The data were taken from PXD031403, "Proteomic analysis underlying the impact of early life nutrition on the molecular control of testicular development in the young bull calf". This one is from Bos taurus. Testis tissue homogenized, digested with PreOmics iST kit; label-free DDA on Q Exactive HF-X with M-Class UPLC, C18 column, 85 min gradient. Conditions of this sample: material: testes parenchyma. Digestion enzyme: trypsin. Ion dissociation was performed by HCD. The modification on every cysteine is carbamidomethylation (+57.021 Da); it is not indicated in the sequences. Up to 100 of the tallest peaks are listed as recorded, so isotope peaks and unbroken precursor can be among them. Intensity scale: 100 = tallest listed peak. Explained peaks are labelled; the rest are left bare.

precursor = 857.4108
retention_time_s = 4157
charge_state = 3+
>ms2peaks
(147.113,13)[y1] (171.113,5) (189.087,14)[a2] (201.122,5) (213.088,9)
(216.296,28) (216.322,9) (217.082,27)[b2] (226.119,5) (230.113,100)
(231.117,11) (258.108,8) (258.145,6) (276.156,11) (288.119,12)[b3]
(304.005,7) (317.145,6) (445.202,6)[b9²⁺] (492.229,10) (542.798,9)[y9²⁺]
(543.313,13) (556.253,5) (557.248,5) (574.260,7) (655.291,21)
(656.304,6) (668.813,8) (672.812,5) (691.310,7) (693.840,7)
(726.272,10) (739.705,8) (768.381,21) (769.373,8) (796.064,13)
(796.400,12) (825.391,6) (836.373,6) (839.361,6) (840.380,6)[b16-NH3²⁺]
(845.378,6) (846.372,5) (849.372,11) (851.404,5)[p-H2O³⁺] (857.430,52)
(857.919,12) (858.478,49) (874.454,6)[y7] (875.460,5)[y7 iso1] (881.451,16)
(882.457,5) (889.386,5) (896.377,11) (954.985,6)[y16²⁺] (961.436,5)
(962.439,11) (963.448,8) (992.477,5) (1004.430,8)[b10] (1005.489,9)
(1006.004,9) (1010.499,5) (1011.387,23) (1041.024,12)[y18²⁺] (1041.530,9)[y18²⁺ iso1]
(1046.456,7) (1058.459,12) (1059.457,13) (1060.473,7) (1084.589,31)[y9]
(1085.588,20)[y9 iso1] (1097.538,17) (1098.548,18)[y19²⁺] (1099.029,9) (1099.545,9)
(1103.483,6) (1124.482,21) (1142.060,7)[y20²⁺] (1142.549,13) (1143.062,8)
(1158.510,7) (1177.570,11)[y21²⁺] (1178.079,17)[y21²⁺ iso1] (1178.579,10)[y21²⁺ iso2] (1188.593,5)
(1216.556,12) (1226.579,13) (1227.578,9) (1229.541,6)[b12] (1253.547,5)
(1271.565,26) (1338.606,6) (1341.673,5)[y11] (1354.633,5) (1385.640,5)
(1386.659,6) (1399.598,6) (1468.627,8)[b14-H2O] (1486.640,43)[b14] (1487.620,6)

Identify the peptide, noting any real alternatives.
#1 SEASDATARDPQQEPIEEIENLK (confidence 0.99)

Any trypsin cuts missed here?
The chain stayed uncut after R9, which makes 1.

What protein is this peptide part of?
Pericentriolar material 1 (PCM1, A0A3Q1M2V7), residues 294 to 316.